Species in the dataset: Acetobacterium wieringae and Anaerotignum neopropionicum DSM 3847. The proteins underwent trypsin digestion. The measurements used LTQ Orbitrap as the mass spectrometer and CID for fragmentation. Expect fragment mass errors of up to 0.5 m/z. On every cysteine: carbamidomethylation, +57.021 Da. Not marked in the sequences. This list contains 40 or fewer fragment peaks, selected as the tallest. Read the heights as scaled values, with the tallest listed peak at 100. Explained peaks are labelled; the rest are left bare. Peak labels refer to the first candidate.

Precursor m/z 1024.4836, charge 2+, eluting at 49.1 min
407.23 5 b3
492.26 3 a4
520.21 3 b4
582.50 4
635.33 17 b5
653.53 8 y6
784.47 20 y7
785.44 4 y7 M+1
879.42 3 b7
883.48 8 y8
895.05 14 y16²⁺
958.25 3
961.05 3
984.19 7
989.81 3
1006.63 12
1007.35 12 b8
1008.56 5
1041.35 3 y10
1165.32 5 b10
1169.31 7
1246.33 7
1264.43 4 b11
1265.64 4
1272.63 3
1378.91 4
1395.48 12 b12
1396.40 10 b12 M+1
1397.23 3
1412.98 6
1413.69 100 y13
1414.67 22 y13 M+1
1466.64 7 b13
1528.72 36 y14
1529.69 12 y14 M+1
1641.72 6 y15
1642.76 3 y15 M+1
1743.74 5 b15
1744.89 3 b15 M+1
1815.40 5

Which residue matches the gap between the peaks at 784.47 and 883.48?
The gap equals 99.01 and corresponds to valine (V), which has a residue mass of 99.07.

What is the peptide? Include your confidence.
VCFLDPFQGTVMANYASK [0.99]

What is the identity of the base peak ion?
The ion observed at m/z 1413.69 is y13. It represents the last 13 residues (PFQGTVMANYASK), charge 1+.

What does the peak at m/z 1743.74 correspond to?
Ion: b15. m/z: 1743.74. Corresponds to the first 15 residues (VCFLDPFQGTVMANY), charge 1+.

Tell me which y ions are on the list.
y6, y7, y8, y10, y13, y14, y15 and y16.